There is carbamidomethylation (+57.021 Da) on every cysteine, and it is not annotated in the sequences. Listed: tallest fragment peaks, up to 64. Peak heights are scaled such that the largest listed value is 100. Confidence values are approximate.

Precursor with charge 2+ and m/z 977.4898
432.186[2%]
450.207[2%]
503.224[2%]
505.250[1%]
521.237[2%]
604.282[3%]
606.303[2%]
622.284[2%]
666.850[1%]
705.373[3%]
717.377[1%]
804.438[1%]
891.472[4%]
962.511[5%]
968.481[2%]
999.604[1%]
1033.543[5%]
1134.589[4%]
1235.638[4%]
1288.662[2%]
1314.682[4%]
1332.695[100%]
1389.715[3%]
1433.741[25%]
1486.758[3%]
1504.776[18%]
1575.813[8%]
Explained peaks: 432.19 (b5-18); 503.22 (b6-18); 505.25 (y4); 521.24 (b6); 606.30 (y5); 622.28 (b7); 666.85 (y13^2+); 705.37 (y6); 717.38 (y14^2+); 804.44 (y7); 891.47 (y8); 962.51 (y9); 968.48 (prec-18^2+); 1033.54 (y10); 1134.59 (y11); 1235.64 (y12); 1314.68 (y13-18); 1332.70 (y13); 1433.74 (y14); 1486.76 (y15-18); 1504.78 (y15); 1575.81 (y16)
Leading candidate: SSGFAATPTTAASVVTGSWR [0.99]
PTMs: none; Formula: C85H132N24O29; Monoisotopic mass: 1952.9592 Da; Matched intensity: 95%; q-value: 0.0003; Observed mass: 1952.965 Da; Residues whose order the peaks leave open: S1-F4, G17-R20

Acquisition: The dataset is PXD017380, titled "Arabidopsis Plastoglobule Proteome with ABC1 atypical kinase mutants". Organism of origin: Arabidopsis thaliana. Sample conditions: strain: Col-0; time: 2.5 weeks growth; medium: soil, 16 hour photoperiod. Protease for the digest: trypsin. The mass spectrometer was Q Exactive.